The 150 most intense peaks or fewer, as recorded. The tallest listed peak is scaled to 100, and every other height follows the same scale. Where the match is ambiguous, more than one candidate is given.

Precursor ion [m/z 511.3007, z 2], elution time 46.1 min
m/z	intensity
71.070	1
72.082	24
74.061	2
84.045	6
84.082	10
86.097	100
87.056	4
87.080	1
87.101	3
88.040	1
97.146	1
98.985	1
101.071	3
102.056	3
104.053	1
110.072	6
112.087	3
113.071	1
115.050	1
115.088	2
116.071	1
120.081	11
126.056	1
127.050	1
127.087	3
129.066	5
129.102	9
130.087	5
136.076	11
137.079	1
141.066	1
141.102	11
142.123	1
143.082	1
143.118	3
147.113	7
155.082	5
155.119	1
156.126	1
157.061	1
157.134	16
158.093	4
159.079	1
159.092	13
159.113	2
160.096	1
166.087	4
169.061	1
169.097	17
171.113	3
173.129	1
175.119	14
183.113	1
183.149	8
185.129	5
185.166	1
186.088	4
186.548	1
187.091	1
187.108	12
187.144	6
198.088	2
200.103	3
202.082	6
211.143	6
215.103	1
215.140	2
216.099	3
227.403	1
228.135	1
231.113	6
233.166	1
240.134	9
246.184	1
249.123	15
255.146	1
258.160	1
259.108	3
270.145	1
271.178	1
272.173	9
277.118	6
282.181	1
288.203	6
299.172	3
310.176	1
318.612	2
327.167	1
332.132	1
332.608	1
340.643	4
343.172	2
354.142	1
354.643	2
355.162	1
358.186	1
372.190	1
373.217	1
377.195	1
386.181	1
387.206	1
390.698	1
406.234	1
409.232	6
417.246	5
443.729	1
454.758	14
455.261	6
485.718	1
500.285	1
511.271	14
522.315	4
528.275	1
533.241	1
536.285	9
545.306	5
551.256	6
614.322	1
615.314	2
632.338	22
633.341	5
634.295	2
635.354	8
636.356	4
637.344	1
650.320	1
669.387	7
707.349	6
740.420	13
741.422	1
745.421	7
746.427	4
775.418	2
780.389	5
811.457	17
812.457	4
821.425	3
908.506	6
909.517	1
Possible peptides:
  LPAAFLHPR (high, 99%)
PTMs: none | Formula: C49H76N14O10 | Explained intensity: 38% | Bond coverage: 8 of 8 | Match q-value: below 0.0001 | Observed mass: 1020.587 Da
Peak assignments: 86.097 imm. L/I | 87.101 imm. L/I M+1 | 110.072 imm. H | 112.087 imm. R-NH3 | 120.081 imm. F | 158.093 y1-NH3 | 175.119 y1 | 183.149 a2 | 211.143 b2 | 240.134 PAA internal | 255.146 y2-NH3 | 272.173 y2 | 282.181 b3 | 387.206 PAAF internal | 406.234 y7^2+ | 409.232 y3 | 454.758 y8^2+ | 455.261 y8^2+ M+1 | 500.285 b5 | 522.315 y4 | 637.344 PAAFLH internal | 669.387 y5 | 740.420 y6 | 741.422 y6 M+1 | 811.457 y7 | 812.457 y7 M+1 | 908.506 y8
Looks chimeric with: EFISQELR/2 at m/z 511.27, with 277.118 b2 | 288.203 y2 | 417.246 y3 | 545.306 y4 | 632.338 y5 | 745.421 y6

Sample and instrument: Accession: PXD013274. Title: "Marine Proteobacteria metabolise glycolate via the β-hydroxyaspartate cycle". In terms of species, the sample is from Paracoccus denitrificans PD1222. Experimental condition: strain: PD1222; material: cells; time: mid-exponential phase; extract: SDS lysate, tryptic peptides (SP3). Peptides were produced with trypsin as the protease. Data acquired on Q Exactive.